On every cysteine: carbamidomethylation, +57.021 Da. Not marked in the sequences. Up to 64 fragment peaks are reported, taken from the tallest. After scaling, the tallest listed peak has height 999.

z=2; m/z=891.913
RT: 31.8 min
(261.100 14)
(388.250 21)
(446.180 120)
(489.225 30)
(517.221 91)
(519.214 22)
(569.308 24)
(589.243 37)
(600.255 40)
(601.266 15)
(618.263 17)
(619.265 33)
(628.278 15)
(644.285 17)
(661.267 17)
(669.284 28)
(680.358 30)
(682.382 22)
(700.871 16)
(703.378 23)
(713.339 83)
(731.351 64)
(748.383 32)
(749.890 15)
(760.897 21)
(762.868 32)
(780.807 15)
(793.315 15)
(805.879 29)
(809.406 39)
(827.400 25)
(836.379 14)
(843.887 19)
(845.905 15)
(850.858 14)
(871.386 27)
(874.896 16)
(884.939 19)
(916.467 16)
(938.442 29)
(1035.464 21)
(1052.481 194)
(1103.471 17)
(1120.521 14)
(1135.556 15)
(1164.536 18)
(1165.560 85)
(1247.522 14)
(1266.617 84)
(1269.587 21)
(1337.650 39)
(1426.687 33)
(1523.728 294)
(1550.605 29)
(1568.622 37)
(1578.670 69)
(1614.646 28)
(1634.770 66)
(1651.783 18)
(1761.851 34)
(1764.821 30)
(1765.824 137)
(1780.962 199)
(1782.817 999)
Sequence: MQWATINEEYEQLK - 0.99
Molecular formula: C79H119N19O26S
Calculated mass: 1781.8294 Da
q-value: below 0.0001
Measured neutral mass: 1781.811 Da
Residues whose order the peaks leave open: Y10-E11, Q12-K14
Peak annotations: prec (1782.817), y_12 (1523.728), y_8 (1052.481), b_3 (446.180), b_4 (517.221), y_9 (1165.560), y_10 (1266.617), b_6-H2O (713.339), y_13-NH3 (1634.770), b_6 (731.351), b_5-H2O (600.255), y_6 (809.406), y_11 (1337.650), a_4 (489.225), y_5 (680.358), y_7 (938.442), y_8-NH3 (1035.464), y_3 (388.250), y_13 (1651.783), b_9 (1103.471), b_5 (618.263)

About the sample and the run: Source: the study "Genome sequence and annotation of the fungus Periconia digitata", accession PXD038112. This one is from Periconia digitata. Conditions of this sample: strain: Y3 (CNCM I-4278); material: mycelium. The proteins had been digested by trypsin. The instrument was timsTOF Pro.